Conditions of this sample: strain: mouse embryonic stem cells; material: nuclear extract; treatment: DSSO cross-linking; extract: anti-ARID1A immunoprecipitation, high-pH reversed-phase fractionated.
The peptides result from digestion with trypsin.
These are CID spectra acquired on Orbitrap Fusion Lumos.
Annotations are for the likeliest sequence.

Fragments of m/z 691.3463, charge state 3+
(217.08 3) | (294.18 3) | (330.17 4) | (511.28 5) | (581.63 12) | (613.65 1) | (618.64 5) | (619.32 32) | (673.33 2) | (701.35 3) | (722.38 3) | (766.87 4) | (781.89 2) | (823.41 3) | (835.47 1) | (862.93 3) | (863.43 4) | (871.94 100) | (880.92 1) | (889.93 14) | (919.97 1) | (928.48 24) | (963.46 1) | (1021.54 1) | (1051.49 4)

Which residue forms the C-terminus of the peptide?
Lysine, i.e. K.

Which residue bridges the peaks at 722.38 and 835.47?
Gap: 113.09 | Match: leucine or isoleucine (L/I) | Residue mass: 113.08

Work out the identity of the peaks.
217.08	b2
294.18	y2
330.17	b3
511.28	y8++
581.63	y14+++
619.32	y15+++
701.35	y11++
722.38	y6
766.87	y12++
823.41	y13++
835.47	y7
862.93	y14-H2O++
863.43	y14-NH3++
871.94	y14++
880.92	b15-H2O++
889.93	b15++
919.97	y15-NH3++
928.48	y15++
963.46	b16++
1021.54	y8
1051.49	b9

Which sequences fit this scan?
SELPIMHQDWLNGKEFK
Reliability: secure